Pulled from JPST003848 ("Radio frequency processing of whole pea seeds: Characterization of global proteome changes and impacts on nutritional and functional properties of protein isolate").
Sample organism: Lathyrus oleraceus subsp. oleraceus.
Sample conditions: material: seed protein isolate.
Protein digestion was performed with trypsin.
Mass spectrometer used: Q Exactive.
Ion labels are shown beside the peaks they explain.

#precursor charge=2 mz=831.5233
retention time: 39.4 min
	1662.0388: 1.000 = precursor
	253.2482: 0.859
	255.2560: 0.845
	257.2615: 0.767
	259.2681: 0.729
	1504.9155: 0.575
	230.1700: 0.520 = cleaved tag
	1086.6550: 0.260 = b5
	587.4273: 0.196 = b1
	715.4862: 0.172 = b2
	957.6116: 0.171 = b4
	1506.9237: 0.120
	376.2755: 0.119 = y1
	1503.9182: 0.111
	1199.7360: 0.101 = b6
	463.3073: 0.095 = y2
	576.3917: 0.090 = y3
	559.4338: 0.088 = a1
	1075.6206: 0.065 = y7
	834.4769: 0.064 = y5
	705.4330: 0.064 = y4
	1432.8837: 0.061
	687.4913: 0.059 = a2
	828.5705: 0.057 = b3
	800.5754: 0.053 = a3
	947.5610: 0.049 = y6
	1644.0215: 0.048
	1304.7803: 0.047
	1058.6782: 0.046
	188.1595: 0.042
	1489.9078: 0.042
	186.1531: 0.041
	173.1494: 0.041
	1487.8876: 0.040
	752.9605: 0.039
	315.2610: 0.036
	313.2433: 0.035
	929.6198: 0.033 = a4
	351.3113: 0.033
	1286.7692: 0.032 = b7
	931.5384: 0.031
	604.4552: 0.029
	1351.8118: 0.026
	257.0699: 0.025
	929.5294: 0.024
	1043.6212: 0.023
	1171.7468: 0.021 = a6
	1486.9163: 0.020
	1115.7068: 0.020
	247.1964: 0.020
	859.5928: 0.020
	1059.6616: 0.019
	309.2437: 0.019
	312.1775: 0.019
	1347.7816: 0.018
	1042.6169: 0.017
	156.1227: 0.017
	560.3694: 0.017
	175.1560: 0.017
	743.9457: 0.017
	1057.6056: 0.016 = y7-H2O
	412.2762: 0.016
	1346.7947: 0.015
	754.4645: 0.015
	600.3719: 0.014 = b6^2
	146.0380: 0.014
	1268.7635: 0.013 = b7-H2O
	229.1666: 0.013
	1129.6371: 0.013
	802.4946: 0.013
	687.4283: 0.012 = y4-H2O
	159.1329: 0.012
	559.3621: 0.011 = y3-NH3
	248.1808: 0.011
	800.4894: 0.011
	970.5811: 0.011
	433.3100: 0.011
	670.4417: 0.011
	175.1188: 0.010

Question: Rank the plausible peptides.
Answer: [+229.1629]-K[+229.1629]QIEELSK[+229.1629] [almost certain]